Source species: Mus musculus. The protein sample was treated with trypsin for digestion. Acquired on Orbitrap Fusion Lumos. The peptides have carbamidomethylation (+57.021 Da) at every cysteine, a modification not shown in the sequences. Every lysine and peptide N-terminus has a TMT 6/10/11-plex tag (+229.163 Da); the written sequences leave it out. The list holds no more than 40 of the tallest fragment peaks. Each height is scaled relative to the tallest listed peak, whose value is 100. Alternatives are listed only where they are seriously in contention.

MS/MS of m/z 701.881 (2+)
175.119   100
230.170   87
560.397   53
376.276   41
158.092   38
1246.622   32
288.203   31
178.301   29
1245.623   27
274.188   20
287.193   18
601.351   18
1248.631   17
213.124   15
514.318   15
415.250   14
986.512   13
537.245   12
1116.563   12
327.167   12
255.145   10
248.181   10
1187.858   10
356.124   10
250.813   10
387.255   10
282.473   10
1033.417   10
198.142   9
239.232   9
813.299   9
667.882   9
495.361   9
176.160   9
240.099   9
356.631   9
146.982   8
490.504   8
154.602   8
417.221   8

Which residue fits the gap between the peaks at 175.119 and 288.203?
The gap amounts to 113.084; the matching residue is leucine or isoleucine (L/I) at residue mass 113.084.

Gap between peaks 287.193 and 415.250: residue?
A residue mass of 128.059, that of glutamine (Q), matches the observed gap of 128.057.

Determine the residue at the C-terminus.
That is arginine (R).

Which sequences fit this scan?
GQVSQEQELR, confident

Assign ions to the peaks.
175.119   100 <y1>
230.170   87 <cleaved tag>
560.397   53 <?>
376.276   41 <?>
158.092   38 <y1-NH3>
1246.622   32 <?>
288.203   31 <y2>
178.301   29 <?>
1245.623   27 <?>
274.188   20 <?>
287.193   18 <b1>
601.351   18 <b4>
1248.631   17 <?>
213.124   15 <?>
514.318   15 <b3>
415.250   14 <b2>
986.512   13 <b7>
537.245   12 <?>
1116.563   12 <y9>
327.167   12 <?>
255.145   10 <?>
248.181   10 <?>
1187.858   10 <?>
356.124   10 <?>
250.813   10 <?>
387.255   10 <a2>
282.473   10 <?>
1033.417   10 <?>
198.142   9 <?>
239.232   9 <?>
813.299   9 <?>
667.882   9 <?>
495.361   9 <?>
176.160   9 <?>
240.099   9 <?>
356.631   9 <?>
146.982   8 <?>
490.504   8 <?>
154.602   8 <?>
417.221   8 <?>

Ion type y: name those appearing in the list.
y1, y2 and y9.

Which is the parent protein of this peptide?
Ankyrin repeat and SAM domain-containing protein 3 (Anks3, Q9CZK6), residues 526 to 535.

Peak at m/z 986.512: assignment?
The peak at m/z 986.512 is b7: the first 7 residues (GQVSQEQ), charge 1+.